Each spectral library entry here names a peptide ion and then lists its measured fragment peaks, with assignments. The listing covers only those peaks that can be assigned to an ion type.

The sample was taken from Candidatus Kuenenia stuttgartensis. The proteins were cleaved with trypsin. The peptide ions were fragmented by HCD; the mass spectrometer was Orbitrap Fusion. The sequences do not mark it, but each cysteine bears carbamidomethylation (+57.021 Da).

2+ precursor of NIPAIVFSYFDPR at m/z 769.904
141.103 [70] [int(PA-CO)] 169.098 [232] [int(PA)] 200.140 [389] [a2+]
228.135 [96] [b2+] 272.173 [999] [y2+] 282.183 [227] [int(IPA)]
381.252 [87] [int(PAIV)] 784.366 [120] [y6+] 931.435 [254] [y7+]
1030.504 [203] [y8+] 1143.589 [98] [y9+] 1214.621 [58] [y10+]
1311.678 [295] [y11+]
Reliability: firm, 99%

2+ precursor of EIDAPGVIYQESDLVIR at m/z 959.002
155.082 [143] [int(PG)] 169.098 [55] [int(AP)] 175.120 [114] [y1+]
215.140 [225] [a2+] 225.125 [176] [b2-H2O+] 243.135 [88] [b2+]
254.151 [351] [int(PGV)] 284.126 [190] [int(DAP)] 288.204 [86] [y2+]
340.152 [467] [b3-H2O+] 358.163 [262] [b3+] 367.236 [160] [int(PGVI)]
387.274 [74] [y3+] 397.210 [78] [int(IDAP)] 411.189 [109] [b4-H2O+]
429.201 [73] [b4+] 500.358 [195] [y4+] 526.253 [120] [b5+]
530.300 [53] [int(PGVIY)] 565.264 [76] [b6-H2O+] 615.385 [54] [y5+]
682.345 [94] [b7+] 702.418 [189] [y6+] 744.910 [605] [y13++]
780.428 [62] [y14++] 831.462 [292] [y7+] 1122.584 [999] [y9+]
1235.669 [753] [y10+] 1334.737 [107] [y11+] 1391.758 [146] [y12+]
1488.813 [758] [y13+]
Reliability: firm, 99%

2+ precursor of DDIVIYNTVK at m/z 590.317
129.103 [31] [y1-H2O+] 130.087 [23] [y1-NH3+] 136.077 [52] [imm(Y)]
147.114 [56] [y1+] 185.166 [144] [int(IV-CO)] 198.089 [15] [int(NT-H2O)]
201.125 [52] [int(TV)] 203.068 [116] [a2+] 213.161 [97] [int(IV)]
216.099 [33] [int(NT)] 229.120 [27] [int(DI)] 231.063 [328] [b2+]
246.183 [60] [y2+] 249.161 [20] [int(IY-CO)] 277.156 [32] [int(IY)]
278.115 [48] [int(YN)] 297.158 [27] [int(NTV-H2O)] 315.168 [20] [int(NTV)]
316.152 [157] [a3+] 326.137 [20] [b3-H2O+] 329.220 [15] [y3-H2O+]
344.147 [587] [b3+] 347.231 [114] [y3+] 361.153 [83] [int(YNT-H2O)]
376.225 [17] [int(VIY)] 379.164 [83] [int(YNT)] 391.200 [38] [int(IYN)]
415.221 [20] [a4+] 443.216 [150] [b4+] 443.263 [21] [y4-H2O+]
444.248 [38] [y4-NH3+] 461.275 [169] [y4+] 478.232 [31] [int(YNTV)]
490.269 [15] [int(VIYN)] 492.248 [73] [int(IYNT)] 606.329 [33] [y5-H2O+]
607.311 [27] [y5-NH3+] 624.339 [599] [y5+] 719.414 [40] [y6-H2O+]
720.394 [28] [y6-NH3+] 737.424 [999] [y6+] 818.482 [37] [y7-H2O+]
819.465 [32] [y7-NH3+] 836.493 [948] [y7+] 949.578 [79] [y8+]
Reliability: firm, 99%

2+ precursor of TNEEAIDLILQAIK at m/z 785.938
216.099 [845] [b2+] 328.115 [261] [b3-NH3+] 345.142 [440] [b3+]
459.294 [256] [y4+] 572.380 [538] [y5+] 685.463 [272] [y6+]
798.547 [266] [y7+] 913.576 [999] [y8+] 1026.661 [706] [y9+]
1097.697 [545] [y10+] 1226.741 [419] [y11+]
Reliability: firm, 99%